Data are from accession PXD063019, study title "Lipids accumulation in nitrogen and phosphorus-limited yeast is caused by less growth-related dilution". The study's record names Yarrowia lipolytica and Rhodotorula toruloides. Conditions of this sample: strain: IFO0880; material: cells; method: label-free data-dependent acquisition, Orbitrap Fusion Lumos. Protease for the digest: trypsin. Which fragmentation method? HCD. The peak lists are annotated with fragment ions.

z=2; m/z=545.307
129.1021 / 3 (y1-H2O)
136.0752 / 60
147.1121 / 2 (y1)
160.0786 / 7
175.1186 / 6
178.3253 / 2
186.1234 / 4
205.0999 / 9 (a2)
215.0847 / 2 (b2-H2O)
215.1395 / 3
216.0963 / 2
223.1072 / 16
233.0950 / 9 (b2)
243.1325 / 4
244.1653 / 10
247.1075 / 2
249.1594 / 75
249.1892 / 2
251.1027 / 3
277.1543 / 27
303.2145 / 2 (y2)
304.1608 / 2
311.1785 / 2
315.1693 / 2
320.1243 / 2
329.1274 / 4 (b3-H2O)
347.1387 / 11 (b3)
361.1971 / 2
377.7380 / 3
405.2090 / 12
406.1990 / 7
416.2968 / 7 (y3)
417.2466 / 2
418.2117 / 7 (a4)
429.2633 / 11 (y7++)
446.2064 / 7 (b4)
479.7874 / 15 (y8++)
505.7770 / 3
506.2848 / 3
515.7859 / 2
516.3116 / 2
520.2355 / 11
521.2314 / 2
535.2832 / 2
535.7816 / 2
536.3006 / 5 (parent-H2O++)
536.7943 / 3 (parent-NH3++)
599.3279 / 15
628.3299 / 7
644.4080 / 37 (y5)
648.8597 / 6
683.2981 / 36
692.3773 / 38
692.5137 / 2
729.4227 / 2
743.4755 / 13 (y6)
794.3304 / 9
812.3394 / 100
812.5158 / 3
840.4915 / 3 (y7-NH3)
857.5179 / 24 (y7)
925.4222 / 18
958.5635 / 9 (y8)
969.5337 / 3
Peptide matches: {"MTNVVELRK": "99%"}
Chemical formula: C46H84N14O14S; Theoretical neutral mass: 1088.6012 Da; Bond coverage: 7 of 8; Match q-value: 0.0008; Stretches of unproven order: V5-E6